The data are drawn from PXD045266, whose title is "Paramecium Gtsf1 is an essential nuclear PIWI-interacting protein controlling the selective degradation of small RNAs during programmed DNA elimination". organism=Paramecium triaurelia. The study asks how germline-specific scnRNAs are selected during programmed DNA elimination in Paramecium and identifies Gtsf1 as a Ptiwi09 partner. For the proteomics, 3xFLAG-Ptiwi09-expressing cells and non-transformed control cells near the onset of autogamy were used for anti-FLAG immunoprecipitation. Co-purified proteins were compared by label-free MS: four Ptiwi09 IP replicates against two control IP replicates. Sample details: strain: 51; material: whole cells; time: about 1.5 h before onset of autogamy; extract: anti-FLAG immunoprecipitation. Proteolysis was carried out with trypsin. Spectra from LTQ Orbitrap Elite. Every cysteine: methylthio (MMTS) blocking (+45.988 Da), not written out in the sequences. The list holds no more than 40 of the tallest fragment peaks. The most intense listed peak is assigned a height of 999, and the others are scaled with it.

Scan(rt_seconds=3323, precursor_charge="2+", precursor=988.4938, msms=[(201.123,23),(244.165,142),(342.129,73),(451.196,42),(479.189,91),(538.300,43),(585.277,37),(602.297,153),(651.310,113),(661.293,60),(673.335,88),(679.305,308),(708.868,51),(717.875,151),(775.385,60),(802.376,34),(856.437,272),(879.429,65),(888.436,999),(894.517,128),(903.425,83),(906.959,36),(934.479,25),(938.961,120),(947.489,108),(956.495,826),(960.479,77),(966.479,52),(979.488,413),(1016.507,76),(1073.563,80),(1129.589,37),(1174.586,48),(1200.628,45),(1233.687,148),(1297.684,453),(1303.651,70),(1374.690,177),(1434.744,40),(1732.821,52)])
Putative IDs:
1) VTPEDHPALLTEAPM(ox)NPK	0.85
2) VTPEDHPALLTEAP(ox)MNPK	0.05
3) ISPEDHPALLTEAPM(ox)NPK	0.05
Formula: C86H138N22O29S | Precursor error: +0.5 ppm | Backbone bonds with an ion: 13 of 17 | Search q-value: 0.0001 | Observed mass: 1974.973 Da | Order taken from the database: P3-E4, P14-N16, P17-K18
Assignments (best match): 201.123 is b2; 244.165 is y2; 342.129 is internal PED; 479.189 is internal PEDH; 538.300 is y5-CH4SO; 602.297 is y5; 651.310 is a6; 661.293 is b6-H2O; 673.335 is y6; 679.305 is b6; 708.868 is y13-H2O 2+; 717.875 is y13 2+; 775.385 is y14 2+; 802.376 is y7; 856.437 is y16-CH4SO 2+; 879.429 is y16-H2O 2+; 888.436 is y16 2+; 903.425 is y8; 906.959 is y17-CH4SO 2+; 938.961 is y17 2+; 956.495 is p-CH4SO 2+; 960.479 is b9; 979.488 is p-H2O 2+; 1016.507 is y9; 1073.563 is b10; 1129.589 is y10; 1200.628 is y11; 1233.687 is y12-CH4SO; 1297.684 is y12; 1303.651 is b12; 1374.690 is b13; 1434.744 is y13; 1732.821 is b16